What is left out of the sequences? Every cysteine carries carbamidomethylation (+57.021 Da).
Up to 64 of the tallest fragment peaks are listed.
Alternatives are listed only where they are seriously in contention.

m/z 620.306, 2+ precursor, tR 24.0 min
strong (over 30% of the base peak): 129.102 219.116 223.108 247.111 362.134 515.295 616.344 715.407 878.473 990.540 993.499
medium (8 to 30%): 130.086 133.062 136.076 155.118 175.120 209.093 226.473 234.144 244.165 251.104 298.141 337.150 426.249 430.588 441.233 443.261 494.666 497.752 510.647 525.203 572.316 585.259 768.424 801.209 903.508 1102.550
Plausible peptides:
#1 M[Oxidation]VDYVTPSGVR, probability 99%
Elemental formula: C53H86N14O18S
Cleavages seen: 6 of 10
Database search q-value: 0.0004
Order not shown by the fragments: M1-V2, P7-V10
Ions assigned:
imm(Y): 136.076
y1: 175.120
a2: 219.116
b2: 247.111
b3-CH4SO: 298.141
b3: 362.134
y5: 515.295
b4: 525.203
y6: 616.344
y7: 715.407
y8: 878.473
y9: 993.499

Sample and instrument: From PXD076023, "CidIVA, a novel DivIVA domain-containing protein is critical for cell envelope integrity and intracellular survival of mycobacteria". Sample conditions: organism: Mycobacterium smegmatis; material: cell lysate immunoprecipitate; treatment: anti-FLAG pull-down; time: 12 h growth. The proteins underwent trypsin digestion. Data were collected with HCD fragmentation on orbitrap.